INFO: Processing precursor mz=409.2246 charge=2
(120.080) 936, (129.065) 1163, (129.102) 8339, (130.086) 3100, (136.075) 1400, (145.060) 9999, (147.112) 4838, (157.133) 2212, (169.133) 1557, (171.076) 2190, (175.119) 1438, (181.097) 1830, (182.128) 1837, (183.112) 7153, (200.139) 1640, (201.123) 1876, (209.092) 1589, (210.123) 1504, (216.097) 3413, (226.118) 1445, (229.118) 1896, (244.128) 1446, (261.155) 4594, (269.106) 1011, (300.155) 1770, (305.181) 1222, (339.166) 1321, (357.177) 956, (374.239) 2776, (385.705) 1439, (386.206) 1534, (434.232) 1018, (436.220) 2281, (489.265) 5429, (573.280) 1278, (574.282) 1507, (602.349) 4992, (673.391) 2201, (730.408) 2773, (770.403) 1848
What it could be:
- SGALDLNK - 99%
Molecular formula: C34H60N10O13 | Calculated mass: 816.4341 Da | Precursor mass error: +0.6 ppm | Intensity explained: 59% | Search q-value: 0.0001 | Taxon: Marchantia polymorpha | Measured neutral mass: 816.435 Da
Fragment matches:
- 129.07: GA internal
- 129.10: y1-H2O
- 130.09: y1-NH3
- 145.06: b2
- 147.11: y1
- 201.12: LD-CO internal
- 216.10: b3
- 229.12: LD internal
- 244.13: y2-NH3
- 261.16: y2
- 300.16: ALD internal
- 374.24: y3
- 489.27: y4
- 602.35: y5
- 673.39: y6
- 730.41: y7
Likely interfering peptide: QVEPPVHMSAK, 3+, precursor 408.21. Ions: y3 305.18, b3 357.18, y4 436.22, y5 573.28

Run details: Organism of origin: Marchantia polymorpha. Digestion was done with trypsin. Mass spectrometer Orbitrap Exploris 480, fragmentation HCD.